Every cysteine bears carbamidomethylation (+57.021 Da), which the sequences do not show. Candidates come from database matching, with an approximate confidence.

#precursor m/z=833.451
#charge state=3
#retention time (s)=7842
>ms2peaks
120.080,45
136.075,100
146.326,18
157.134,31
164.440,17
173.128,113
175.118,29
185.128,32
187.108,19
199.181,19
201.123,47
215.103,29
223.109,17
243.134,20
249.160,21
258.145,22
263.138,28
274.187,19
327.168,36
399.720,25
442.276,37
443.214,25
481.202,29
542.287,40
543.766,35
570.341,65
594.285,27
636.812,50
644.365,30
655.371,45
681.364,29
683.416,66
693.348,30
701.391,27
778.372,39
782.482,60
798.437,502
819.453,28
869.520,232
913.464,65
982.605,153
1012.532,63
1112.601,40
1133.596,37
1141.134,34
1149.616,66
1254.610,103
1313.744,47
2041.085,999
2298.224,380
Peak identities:
- 2041.085: y19
- 2298.224: y22
- 869.520: y8
- 982.605: y9
- 173.128: a2
- 1254.610: b13-H2O
- 683.416: y6
- 1149.616: y22 2+
- 570.341: y5
- 1012.532: y19-NH3 2+
- 782.482: y7
- 636.812: b13 2+
- 1313.744: y12
- 201.123: b2
- 1112.601: y21-NH3 2+
- 442.276: y4
- 327.168: b4-H2O
- 543.766: b11 2+
- 175.118: y1
- 258.145: b3
- 274.187: y2
- 187.108: int VS
Candidates:
1. TVGSLPSHDGLVSMLLSVLQAPVR plus a sodium ion in place of a proton (+21.982 Da), site not determined (prob. 90%)
Species: Staphylococcus aureus
Observed mass: 2497.331 Da

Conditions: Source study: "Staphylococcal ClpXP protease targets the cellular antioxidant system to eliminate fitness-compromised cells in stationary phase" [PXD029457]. Derived from Staphylococcus aureus. Protease used: trypsin. MS used: Orbitrap Fusion Lumos.